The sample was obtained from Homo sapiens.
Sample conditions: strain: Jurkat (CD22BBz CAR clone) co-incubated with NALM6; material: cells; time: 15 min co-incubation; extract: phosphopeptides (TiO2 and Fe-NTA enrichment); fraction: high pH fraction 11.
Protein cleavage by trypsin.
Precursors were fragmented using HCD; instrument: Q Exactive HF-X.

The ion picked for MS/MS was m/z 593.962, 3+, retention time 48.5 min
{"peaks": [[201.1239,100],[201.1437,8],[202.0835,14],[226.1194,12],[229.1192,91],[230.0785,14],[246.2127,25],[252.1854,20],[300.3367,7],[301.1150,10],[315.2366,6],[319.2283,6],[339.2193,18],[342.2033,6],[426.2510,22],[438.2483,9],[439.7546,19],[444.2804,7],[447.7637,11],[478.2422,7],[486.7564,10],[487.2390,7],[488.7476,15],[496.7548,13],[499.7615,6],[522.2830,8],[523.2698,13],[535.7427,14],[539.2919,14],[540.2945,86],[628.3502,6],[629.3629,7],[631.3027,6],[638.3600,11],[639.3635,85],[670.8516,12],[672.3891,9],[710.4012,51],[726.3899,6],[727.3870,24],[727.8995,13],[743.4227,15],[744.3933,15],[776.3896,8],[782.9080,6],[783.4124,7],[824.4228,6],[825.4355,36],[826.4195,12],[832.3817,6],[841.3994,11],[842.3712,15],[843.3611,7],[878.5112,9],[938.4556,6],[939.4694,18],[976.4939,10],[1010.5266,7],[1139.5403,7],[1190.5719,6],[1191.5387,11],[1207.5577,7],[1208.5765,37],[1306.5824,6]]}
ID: VELK(+4)S(ph)EANDAVNSSTK(+4) 99%
Elemental formula: C69H111[2H]8N20O32P | Monoisotopic mass: 1778.8539 Da | Intensity explained: 71% | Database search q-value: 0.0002 | Protein match: Protein CASC3 (CASC3, O15234) | Protein's organism: Homo sapiens | Measured neutral mass: 1778.864 Da | Order not fixed by the main ion series: V1-E2, K4-S5, E6-A7, T15-K16
Matched peaks: 252.1854 = y(2) | 339.2193 = y(3) | 426.2510 = y(4) | 540.2945 = y(5) | 639.3635 = y(6) | 710.4012 = y(7) | 825.4355 = y(8) | 939.4694 = y(9) | 1139.5403 = y(11) | 776.3896 = y(14) 2+ | 229.1192 = b(2) | 342.2033 = b(3) | 841.3994 = b(7) | 535.7427 = b(9) 2+ | 522.2830 = y(5)-H2O | 523.2698 = y(5)-NH3 | 496.7548 = y(10)-H2O 2+ | 1208.5765 = y(12)-H3PO4 | 670.8516 = y(13)-H3PO4 2+ | 727.3870 = y(14)-H3PO4 2+ | 832.3817 = y(15)-NH3 2+ | 672.3891 = b(6)-H3PO4 | 743.4227 = b(7)-H3PO4 | 486.7564 = b(9)-H3PO4 2+ | 201.1239 = a(2) | 202.0835 = internal NS | 230.0785 = internal ND | 246.2127 = internal LK(+4) | 301.1150 = internal AND